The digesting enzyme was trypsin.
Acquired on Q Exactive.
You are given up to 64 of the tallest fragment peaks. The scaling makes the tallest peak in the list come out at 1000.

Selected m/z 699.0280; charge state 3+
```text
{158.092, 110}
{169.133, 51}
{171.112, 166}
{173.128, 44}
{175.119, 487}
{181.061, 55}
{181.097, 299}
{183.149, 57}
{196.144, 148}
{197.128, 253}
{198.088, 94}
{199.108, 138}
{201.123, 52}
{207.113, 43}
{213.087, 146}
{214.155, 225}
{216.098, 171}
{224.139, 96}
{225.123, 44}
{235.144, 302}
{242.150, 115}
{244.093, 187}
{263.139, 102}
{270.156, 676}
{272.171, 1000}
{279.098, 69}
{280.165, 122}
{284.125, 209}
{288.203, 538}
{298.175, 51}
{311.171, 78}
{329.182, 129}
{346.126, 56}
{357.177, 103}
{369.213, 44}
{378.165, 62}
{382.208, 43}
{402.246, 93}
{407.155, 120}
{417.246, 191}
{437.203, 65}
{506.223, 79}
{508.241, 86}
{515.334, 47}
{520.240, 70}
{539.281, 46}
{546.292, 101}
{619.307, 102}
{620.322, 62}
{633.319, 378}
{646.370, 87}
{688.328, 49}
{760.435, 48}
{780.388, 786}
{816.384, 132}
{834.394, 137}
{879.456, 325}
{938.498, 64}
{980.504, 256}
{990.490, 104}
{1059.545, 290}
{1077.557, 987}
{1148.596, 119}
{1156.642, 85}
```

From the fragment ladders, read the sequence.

From precursor m/z 699.0280 and charge 3+, the neutral mass comes to 2094.062 Da.

Reading the y ions from the C-terminus, with water plus a proton (19.018) as the start:
y1 175.119: +156.101 = R
y2 288.203: +113.084 = L/I
y3 417.246: +129.043 = E
y4 546.292: +129.046 = E
y5 633.319: +87.027 = S
y6 780.388: +147.069 = F
y7 879.456: +99.068 = V
y8 980.504: +101.048 = T
y9 1077.557: +97.053 = P
y10 1148.596: +71.039 = A
Remainder from the last y ion to MH+: 946.47 = a gap, left open

b series, N-terminal end first, starting from the mass of a proton (1.007):
b2 263.139: +262.132 = a gap, perhaps V + Y
b3 378.165: +115.026 = D
b4 506.223: +128.058 = Q
b5 619.307: +113.084 = L/I
b7 834.394: +215.087 = a gap, perhaps N + T, or Q + S

From b 834.394, y 1148.596 and the neutral mass: 113.09 = L/I

So far the sequence reads {262.132}DQL{215.087}LAPTVFSEELR, with masses in place of the unread parts. I and L are not distinguished.

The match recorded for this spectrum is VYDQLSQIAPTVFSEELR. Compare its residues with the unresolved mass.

The gap of 262.132 is VY, calculated 262.132.
The gap of 215.087 is SQ, calculated 215.091.
Peptide mass: 2094.063 Da (calculated).

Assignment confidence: very high, 99%
Peak assignments:
mz,ion
158.092,y1-NH3
171.112,internal PT-CO
173.128,internal LS-CO
175.119,y1
181.097,internal PT-H2O
198.088,internal SQ-H2O
199.108,internal PT
201.123,internal LS
214.155,internal QL-CO
216.098,internal SQ
235.144,a2
242.150,internal QL
244.093,internal DQ
263.139,b2
279.098,internal YD
280.165,internal PTV-H2O
288.203,y2
298.175,internal PTV
311.171,internal QLS-H2O
329.182,internal QLS
346.126,internal SEE
357.177,internal DQL
369.213,internal APTV
378.165,b3
407.155,internal YDQ
417.246,y3
506.223,b4
520.240,internal YDQL
539.281,y9^2
546.292,y4
619.307,b5
633.319,y5
688.328,b6-H2O
780.388,y6
816.384,b7-H2O
834.394,b7
879.456,y7
980.504,y8
1059.545,y9-H2O
1077.557,y9
1148.596,y10